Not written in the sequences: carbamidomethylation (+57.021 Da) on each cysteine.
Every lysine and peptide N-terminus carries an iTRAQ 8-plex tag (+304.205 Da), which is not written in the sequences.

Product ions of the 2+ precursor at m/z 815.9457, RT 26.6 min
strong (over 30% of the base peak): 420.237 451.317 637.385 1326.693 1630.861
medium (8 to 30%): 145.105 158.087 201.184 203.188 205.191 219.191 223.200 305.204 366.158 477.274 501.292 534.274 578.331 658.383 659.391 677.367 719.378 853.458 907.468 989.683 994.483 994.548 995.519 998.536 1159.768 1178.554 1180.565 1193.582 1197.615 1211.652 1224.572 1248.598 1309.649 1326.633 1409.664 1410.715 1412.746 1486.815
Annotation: y1 = 451.32, y2 = 637.39, y4 = 853.46, y8 = 1211.65, b1 = 420.24, b4 = 677.37, b7 = 994.48, b8 = 1180.57, precursor = 1630.86
Candidate sequences:
#1 DGTVTTDWK | very high, 98%
PTMs: only the fixed ones
Chemical formula: C58[13C]14H115N17[15N]2O23
Backbone bonds with an ion: 5 of 8
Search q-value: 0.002
Protein: von Willebrand factor (VWF, A0ABI7ZWC1)
Location: 2171-2179
Protein's organism: Felis catus
Neutral mass: 1629.877 Da
Stretches of unproven order: G2-V4, T6-D7

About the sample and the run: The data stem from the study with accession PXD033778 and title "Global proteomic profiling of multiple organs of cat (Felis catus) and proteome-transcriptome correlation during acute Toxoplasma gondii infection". In terms of species, the sample is from Felis catus. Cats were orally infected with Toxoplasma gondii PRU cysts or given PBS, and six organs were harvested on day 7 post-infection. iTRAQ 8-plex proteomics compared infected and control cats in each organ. Experimental condition: time: 7 days post-infection. The digesting enzyme was trypsin. What were the spectra measured on? TripleTOF 5600.